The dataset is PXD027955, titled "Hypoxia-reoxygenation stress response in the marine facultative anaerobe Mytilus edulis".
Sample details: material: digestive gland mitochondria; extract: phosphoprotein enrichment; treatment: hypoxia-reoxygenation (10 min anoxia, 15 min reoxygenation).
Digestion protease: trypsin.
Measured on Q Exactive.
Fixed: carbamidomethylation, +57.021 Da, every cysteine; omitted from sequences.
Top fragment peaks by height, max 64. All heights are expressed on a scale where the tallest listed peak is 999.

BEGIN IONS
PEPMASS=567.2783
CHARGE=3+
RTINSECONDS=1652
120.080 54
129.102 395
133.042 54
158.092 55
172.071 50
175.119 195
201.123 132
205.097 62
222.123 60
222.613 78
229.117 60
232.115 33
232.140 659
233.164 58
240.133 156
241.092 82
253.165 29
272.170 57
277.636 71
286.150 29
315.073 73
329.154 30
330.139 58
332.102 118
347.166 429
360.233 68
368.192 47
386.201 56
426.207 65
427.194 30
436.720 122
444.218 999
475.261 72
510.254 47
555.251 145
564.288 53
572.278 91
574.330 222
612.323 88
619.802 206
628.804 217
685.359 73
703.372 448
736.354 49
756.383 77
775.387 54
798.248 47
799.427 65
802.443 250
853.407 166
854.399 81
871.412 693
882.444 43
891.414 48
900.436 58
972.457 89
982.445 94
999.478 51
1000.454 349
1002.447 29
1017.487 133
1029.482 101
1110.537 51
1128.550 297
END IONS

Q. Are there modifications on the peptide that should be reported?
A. Yes, the peptide has deamidation on N12.

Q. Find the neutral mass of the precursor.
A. It comes to 1698.813 Da, via (m/z − 1.00728) × 3.

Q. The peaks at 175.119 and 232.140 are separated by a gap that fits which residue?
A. Spacing 57.021 -> glycine (G), residue mass 57.021.

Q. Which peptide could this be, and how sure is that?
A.
#1 EVLREEDEKQPN(deam)GR (prob. 99%)

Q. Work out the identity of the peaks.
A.
158.09: y1-NH3
175.12: y1
201.12: a2
222.61: y4²⁺
229.12: b2
232.14: y2
286.15: internal RE
329.15: y3-H2O
330.14: y3-NH3
347.17: y3
368.19: internal EKQ-H2O
386.20: internal EKQ
426.21: y4-H2O
427.19: y4-NH3
444.22: y4
555.25: y5-NH3
572.28: y5
619.80: b10-H2O²⁺
628.80: b10²⁺
736.35: y12²⁺
756.38: b6
853.41: b7-H2O
871.41: b7
972.46: a8
982.45: b8-H2O
1000.45: b8
1110.54: b9-H2O
1128.55: b9

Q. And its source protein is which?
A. long-chain-fatty-acid--CoA ligase (MEDL_7214, A0A8S3Q9C2), residues 96 to 109.